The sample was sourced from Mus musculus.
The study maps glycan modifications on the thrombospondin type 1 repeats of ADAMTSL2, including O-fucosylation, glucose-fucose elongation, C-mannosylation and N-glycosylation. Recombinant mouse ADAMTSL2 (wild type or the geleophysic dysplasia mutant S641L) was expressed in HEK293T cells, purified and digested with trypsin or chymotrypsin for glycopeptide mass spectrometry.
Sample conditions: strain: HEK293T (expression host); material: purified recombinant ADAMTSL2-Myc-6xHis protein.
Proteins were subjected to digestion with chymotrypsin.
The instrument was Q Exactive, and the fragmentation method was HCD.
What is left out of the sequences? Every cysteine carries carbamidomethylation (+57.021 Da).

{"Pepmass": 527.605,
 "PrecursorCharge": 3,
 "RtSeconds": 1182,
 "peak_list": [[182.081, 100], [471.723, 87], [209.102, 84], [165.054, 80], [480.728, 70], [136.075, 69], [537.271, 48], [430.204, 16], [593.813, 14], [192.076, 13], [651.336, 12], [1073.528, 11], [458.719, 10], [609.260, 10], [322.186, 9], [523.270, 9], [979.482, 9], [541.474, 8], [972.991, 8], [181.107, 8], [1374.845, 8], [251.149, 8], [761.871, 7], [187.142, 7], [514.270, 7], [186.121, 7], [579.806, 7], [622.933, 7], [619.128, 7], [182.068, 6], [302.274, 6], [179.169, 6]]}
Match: AHIDGDHLTLLNVY (confidence 99%)
Elemental formula: C71H109N19O22
Protein's organism: Mus musculus
Observed mass: 1579.793 Da
Order not shown by the fragments: A1-H2, D4-D6, H7-L8, N12-V13
Peak assignments:
182.081 → y1
471.723 → b9-H2O^2
209.102 → b2
480.728 → b9^2
136.075 → immonium Y
537.271 → b10^2
430.204 → b8^2
593.813 → b11^2
1073.528 → b10
609.260 → b6
322.186 → b3
181.107 → a2
251.149 → internal-HI